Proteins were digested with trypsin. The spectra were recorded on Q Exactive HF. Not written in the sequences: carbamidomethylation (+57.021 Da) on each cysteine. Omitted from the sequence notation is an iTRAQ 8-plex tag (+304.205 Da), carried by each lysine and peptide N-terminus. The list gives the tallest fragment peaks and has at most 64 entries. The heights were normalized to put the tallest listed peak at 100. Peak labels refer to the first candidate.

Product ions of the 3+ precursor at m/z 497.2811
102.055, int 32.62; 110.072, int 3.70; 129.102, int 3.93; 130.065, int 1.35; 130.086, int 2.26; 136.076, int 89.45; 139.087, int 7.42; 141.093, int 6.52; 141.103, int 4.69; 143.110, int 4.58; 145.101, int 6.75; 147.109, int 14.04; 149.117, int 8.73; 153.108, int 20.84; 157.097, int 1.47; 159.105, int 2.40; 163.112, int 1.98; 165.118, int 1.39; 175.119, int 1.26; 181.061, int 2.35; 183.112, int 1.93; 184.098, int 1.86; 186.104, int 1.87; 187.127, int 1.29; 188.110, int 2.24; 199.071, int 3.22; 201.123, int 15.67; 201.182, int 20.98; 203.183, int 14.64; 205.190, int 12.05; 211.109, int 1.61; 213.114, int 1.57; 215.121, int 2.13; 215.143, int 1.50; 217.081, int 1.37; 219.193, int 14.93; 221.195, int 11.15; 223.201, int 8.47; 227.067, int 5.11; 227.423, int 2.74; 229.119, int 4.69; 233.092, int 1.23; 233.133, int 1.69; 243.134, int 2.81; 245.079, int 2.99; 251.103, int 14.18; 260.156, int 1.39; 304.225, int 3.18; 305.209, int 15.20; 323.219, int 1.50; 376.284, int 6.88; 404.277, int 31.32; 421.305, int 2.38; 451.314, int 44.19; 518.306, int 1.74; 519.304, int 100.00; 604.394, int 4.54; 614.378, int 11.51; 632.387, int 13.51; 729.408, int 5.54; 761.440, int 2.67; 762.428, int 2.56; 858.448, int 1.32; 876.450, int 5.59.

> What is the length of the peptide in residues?
7 residues in total.

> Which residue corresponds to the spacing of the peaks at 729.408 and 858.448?
Observed difference: 129.040. Matching residue: glutamate (E). Residue mass: 129.043.

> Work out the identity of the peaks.
mz,ion
451.31,y1
614.38,y2
729.41,y3
858.45,y4
404.28,b1
519.30,b2
632.39,b3
761.44,b4
876.45,b5
376.28,a1
604.39,a3
201.12,internal DL-CO
229.12,internal DL
243.13,internal LE
102.06,imm(E)
136.08,imm(Y)
305.21,whole tag

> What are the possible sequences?
VDLEDYK
P(correct): 99%

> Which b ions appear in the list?
b1, b2, b3, b4 and b5.

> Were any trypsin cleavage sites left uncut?
It has none.

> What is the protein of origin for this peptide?
Fibrinogen alpha chain (A0A8C2RG60), residues 227 to 233 (other genes whose proteins hold it: 2).